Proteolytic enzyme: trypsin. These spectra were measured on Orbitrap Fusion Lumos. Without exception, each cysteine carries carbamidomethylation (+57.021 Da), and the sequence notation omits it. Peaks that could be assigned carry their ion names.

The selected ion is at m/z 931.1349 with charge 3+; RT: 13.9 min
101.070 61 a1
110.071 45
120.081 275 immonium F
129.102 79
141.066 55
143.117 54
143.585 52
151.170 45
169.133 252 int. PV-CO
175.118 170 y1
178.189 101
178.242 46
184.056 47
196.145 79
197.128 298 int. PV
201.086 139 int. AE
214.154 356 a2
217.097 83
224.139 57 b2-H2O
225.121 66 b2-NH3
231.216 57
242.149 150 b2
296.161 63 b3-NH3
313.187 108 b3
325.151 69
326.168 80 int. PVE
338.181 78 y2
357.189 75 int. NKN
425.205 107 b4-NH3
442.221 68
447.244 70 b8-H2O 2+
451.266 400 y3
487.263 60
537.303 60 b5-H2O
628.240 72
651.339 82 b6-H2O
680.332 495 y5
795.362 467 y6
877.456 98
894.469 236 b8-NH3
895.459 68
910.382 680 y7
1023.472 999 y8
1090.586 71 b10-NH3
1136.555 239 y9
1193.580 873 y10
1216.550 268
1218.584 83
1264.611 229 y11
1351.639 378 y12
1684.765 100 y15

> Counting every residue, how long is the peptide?
The peptide is 25 residues long.

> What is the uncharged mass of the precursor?
The expression (m/z − 1.00728) × 3 evaluates to 2790.383 Da.

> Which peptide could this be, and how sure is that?
QLAELNKNPVEGFSAGLIDDNDLYR (0.99)

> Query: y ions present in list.
y1, y2, y3, y5, y6, y7, y8, y9, y10, y11, y12 and y15.

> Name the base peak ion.
mz=1023.472; ion=y8; description=the last 8 residues (IDDNDLYR), charge 1+